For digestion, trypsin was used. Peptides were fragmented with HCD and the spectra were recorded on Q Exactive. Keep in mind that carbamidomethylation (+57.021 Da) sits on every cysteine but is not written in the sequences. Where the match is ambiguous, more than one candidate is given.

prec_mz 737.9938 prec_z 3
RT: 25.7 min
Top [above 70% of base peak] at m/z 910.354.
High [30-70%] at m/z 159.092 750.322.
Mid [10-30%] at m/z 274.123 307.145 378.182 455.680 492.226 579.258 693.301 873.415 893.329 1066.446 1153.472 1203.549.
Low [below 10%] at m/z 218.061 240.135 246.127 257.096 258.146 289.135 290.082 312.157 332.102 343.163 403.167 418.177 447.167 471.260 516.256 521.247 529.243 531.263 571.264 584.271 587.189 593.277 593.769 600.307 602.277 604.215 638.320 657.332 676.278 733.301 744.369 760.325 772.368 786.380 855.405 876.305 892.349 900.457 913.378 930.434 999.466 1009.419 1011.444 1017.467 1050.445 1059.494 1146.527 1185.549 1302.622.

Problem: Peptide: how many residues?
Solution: Length: 20 residues.

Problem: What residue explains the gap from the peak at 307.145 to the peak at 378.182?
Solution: They sit 71.037 apart, and that matches alanine (A) (residue mass 71.037).

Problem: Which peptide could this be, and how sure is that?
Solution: LCEKPSGTWSGVCGNSNACK - 99%

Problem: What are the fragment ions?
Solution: 910.354 y8, 750.322 y7, 159.092 W immonium, 1066.446 y10, 307.145 y2, 579.258 y5, 455.680 y8^2+, 274.123 b2, 873.415 b8, 1153.472 y11, 1203.549 b11, 893.329 y8-17, 378.182 y3, 693.301 y6, 492.226 y4, 1009.419 y9, 855.405 b8-18, 240.135 int. EK-18, 403.167 b3, 733.301 y7-17, 246.127 a2, 1059.494 b9, 772.368 b7, 1302.622 b12, 447.167 y8-17^2+, 290.082 int. CE, 529.243 int. PSGTW, 602.277 b11^2+, 593.769 b11-17^2+, 593.277 b11-18^2+, 332.102 int. CGN, 1146.527 b10, 343.163 int. PSGT, 289.135 y2-18, 744.369 a7, 418.177 int. CEK, 676.278 y6-17, 1185.549 b11-18, 218.061 int. CG, 521.247 b9-18^2+, 892.349 y8-18, 531.263 b4, 258.146 int. EK

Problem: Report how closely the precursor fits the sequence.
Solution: Calculated m/z: 737.9908; error: +4.0 ppm.